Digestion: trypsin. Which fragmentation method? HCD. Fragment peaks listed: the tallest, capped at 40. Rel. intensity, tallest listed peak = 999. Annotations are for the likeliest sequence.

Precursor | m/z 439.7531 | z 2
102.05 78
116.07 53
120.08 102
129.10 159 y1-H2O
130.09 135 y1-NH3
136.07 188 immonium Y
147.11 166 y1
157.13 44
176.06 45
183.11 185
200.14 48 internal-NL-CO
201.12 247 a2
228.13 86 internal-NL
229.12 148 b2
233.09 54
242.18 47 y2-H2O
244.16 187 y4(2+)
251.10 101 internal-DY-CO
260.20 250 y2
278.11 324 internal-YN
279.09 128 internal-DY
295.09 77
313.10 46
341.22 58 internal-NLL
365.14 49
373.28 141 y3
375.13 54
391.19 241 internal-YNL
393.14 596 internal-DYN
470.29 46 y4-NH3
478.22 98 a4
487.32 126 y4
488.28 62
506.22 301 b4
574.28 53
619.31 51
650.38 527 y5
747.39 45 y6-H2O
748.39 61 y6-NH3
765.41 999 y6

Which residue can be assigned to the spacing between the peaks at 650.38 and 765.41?
Between the peaks lies a gap of 115.03, matching aspartate (D), for which the residue mass is 115.03.

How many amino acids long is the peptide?
A total of 7 residues.

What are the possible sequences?
IDYNLLK
Confidence: almost certain, 99%
Next best: n/a

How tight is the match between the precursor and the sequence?
We calculate m/z 439.7527, so the error is +0.8 ppm.

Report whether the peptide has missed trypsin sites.
None were missed.